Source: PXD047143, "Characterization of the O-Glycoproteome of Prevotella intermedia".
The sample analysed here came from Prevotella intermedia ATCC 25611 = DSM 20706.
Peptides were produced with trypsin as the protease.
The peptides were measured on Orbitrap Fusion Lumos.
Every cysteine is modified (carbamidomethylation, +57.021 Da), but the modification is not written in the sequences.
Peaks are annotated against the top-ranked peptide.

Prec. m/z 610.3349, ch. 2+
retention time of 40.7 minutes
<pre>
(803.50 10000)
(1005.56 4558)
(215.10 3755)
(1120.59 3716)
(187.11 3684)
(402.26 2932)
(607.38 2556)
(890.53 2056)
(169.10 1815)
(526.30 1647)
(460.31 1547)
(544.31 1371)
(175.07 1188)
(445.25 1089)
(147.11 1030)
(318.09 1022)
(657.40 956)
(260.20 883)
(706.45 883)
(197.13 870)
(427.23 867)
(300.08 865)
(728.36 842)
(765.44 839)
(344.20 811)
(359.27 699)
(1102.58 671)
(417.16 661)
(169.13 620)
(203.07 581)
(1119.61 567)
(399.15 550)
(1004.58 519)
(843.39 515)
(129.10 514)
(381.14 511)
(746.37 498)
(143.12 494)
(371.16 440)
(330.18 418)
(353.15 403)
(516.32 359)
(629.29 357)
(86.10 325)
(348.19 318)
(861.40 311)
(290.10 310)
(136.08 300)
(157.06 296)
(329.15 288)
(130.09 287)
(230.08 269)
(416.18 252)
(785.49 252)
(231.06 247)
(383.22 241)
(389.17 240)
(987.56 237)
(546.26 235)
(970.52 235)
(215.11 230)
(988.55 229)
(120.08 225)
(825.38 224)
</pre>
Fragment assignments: immonium L/I = 86.10, immonium F = 120.08, y1-H2O = 129.10, y1-NH3 = 130.09, y1 = 147.11, PV-CO internal = 169.13, N[Deamidated]S-CO internal = 175.07, a2 = 187.11, PV internal = 197.13, N[Deamidated]S internal = 203.07, b2 = 215.10, DN[Deamidated] internal = 231.06, y2 = 260.20, DN[Deamidated]S-H2O internal = 300.08, DN[Deamidated]S internal = 318.09, VFT-H2O internal = 330.18, PVF internal = 344.20, VFT internal = 348.19, y3 = 359.27, a4 = 389.17, b4-H2O = 399.15, y7++ = 402.26, b4 = 417.16, PVFT internal = 445.25, y4 = 460.31, PVFTV internal = 544.31, y5 = 607.38, PVFTVI internal = 657.40, y6 = 706.45, y7-H2O = 785.49, y7 = 803.50, b8-H2O = 843.39, b8 = 861.40, y8 = 890.53, y9-H2O = 987.56, y9-NH3 = 988.55, y9 = 1005.56, y10-H2O = 1102.58, y10 = 1120.59
Best hit: VDN[Deamidated]SPVFTVIK, very high
Formula: C56H90N12O18; Monoisotopic mass: 1218.6496 Da; Share of listed intensity explained: 80%; Bonds covered: 10 of 10; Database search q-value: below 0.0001